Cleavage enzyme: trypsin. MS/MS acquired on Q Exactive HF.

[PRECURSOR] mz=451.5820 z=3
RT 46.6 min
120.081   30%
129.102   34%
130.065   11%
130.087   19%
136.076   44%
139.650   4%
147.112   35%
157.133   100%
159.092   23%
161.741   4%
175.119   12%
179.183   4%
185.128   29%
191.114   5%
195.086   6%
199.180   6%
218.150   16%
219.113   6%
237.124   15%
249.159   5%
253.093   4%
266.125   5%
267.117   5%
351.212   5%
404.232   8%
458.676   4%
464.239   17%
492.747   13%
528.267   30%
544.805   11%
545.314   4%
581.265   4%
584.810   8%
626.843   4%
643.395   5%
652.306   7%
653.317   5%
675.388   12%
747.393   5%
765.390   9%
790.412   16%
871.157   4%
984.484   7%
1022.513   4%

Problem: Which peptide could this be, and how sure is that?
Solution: AIIAGHDGTLWAK - 0.99

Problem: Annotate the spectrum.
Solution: y1-H2O at 129.102; y1-NH3 at 130.087; y1 at 147.112; a2 at 157.133; immonium W at 159.092; b2 at 185.128; int. GH at 195.086; y2 at 218.150; int. HD at 253.093; int. AGH at 266.125; y3 at 404.232; y8^2 at 464.239; y9^2 at 492.747; y10^2 at 528.267; b6-H2O at 545.314; y11^2 at 584.810; y6 at 675.388; y7 at 790.412; y9 at 984.484

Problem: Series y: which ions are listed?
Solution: y1, y2, y3, y6, y7, y8, y9, y10 and y11.